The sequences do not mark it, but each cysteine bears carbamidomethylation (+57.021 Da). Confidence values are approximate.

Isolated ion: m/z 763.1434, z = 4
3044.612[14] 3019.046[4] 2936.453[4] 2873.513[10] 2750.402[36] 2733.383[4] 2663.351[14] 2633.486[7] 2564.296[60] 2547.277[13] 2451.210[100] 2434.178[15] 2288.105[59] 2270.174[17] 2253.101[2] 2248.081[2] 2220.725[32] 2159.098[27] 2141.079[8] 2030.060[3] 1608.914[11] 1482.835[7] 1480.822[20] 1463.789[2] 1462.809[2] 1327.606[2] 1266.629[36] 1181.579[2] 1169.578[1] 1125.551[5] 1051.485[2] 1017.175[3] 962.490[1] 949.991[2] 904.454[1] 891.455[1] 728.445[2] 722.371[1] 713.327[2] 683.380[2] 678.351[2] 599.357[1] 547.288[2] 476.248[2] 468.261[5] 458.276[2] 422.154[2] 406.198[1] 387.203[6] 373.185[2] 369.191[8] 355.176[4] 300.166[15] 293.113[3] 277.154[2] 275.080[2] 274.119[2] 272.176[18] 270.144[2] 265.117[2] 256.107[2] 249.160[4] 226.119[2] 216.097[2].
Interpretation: IWSVIYEENCFKPQTIQRPLASGQGK (probable)
PTMs: only the fixed ones
Calculated mass: 3048.5491 Da
Mass error: -1.5 ppm
Cleavages seen: 12 of 25
Organism: Rattus norvegicus
Neutral mass: 3048.544 Da
Residues whose order the peaks leave open: N9-F11, P13-L20, S22-K26
Ions assigned:
y(5) 476.248
y(6) 547.288
y(14) 1480.822
y(15) 1608.914
y(18) 2030.060
y(19) 2159.098
y(20) 2288.105
y(21) 2451.210
y(22) 2564.296
y(23) 2663.351
y(24) 2750.402
y(25) 2936.453
b(2) 300.166
b(3) 387.203
b(5) 599.357
b(7) 891.455
y(13)-H2O 2+ 683.380
y(14)-H2O 1462.809
y(14)-NH3 1463.789
y(17)-NH3 2+ 949.991
y(19)-H2O 2141.079
y(20)-H2O 2270.174
y(21)-NH3 2434.178
y(22)-NH3 2547.277
y(24)-NH3 2733.383
b(3)-H2O 369.191
b(4)-H2O 468.261
a(2) 272.176
int. ASG 216.097
int. PQ 226.119
int. IY-CO 249.160
int. WS-H2O 256.107
int. YE-CO 265.117
int. WS 274.119
int. NC 275.080
int. IY 277.154
int. YE 293.113
int. WSV-H2O 355.176
int. WSV 373.185
int. IYE 406.198
int. YEE 422.154

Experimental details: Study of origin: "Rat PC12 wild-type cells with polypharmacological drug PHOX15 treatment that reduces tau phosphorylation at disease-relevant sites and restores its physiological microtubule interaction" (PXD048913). The sample analysed here came from Rattus norvegicus. The digestion used trypsin. Data were collected on Q Exactive.